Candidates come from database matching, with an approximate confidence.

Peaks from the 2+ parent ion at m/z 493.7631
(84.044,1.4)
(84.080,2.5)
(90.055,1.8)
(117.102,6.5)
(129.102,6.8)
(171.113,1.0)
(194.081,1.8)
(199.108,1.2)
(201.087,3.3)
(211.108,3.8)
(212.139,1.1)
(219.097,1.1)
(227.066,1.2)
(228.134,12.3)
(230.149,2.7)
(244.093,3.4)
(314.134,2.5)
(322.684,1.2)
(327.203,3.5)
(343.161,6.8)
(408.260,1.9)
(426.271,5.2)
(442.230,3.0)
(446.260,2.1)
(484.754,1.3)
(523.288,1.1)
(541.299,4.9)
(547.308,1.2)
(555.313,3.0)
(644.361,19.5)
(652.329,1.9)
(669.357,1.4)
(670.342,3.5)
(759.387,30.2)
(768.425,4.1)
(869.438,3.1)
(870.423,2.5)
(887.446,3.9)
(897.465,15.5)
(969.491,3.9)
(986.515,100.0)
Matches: {"VQDPTKVEA": "99%"}
PTMs: none
Calculated mass: 985.5080 Da
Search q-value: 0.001
Residues the ladder does not order: none
Fragment matches: 986.515: precursor | 759.387: y_7 | 644.361: y_6 | 897.465: b_8 | 228.134: b_2 | 343.161: b_3 | 426.271: internal PTKV | 768.425: b_7 | 887.446: y_8 | 211.108: b_2-NH3 | 327.203: internal PTK | 244.093: internal QD | 201.087: y_2-H2O | 869.438: y_8-H2O | 555.313: internal PTKVE | 442.230: internal DPTK | 230.149: internal TK | 870.423: y_8-NH3 | 314.134: internal DPT | 84.080: imm(K-NH3) | 446.260: y_4 | 652.329: b_6-NH3 | 90.055: y_1 | 669.357: b_6 | 84.044: imm(E-H2O) | 484.754: precursor-H2O^2+ | 199.108: internal PT | 547.308: y_5 | 322.684: y_6^2+ | 219.097: y_2 | 212.139: internal TK-H2O | 171.113: internal PT-CO

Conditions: Sample from Homo sapiens. Experimental condition: run type: fraction series; strain: SK-N-MC expressing HLA-A*02:01; material: cells; health: Ewing sarcoma; treatment: untreated; extract: HLA class I peptides (bb7.2 immunoprecipitation); fraction: 9. Enzyme: none (no digestion step). Tandem mass spectra were obtained on Orbitrap Fusion.